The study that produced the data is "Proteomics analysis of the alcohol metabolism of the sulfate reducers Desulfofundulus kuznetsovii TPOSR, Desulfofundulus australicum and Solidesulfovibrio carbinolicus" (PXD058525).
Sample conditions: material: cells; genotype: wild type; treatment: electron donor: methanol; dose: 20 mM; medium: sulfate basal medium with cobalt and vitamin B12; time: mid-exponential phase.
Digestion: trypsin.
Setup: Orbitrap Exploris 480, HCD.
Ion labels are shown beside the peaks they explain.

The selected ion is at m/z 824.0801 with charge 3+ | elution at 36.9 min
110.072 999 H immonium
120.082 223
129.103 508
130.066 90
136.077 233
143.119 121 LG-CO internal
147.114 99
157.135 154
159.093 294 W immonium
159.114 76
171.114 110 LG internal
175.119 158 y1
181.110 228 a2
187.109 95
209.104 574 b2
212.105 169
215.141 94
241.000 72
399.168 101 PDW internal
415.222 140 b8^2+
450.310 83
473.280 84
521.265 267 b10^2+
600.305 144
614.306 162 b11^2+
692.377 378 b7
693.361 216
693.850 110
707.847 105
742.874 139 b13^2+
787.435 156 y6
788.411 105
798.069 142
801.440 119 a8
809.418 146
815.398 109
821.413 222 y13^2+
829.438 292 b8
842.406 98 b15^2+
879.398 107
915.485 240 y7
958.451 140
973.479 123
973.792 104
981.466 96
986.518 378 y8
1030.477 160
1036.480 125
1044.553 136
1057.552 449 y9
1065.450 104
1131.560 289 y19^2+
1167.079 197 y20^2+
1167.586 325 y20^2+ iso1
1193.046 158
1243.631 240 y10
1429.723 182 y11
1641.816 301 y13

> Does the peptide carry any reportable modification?
No.

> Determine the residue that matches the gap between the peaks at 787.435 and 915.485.
Between the peaks lies a gap of 128.050, matching glutamine (Q), for which the residue mass is 128.059.

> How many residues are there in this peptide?
21 residues long.

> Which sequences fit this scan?
HAAELGLHPDWWAAQNALWQR
Confidence: 0.99

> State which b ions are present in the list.
b2, b7, b8, b10, b11, b13 and b15.

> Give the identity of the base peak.
The peak at m/z 110.072 comes from H immonium, that is, the immonium ion of histidine.

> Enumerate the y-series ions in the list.
y1, y6, y7, y8, y9, y10, y11, y13, y19 and y20.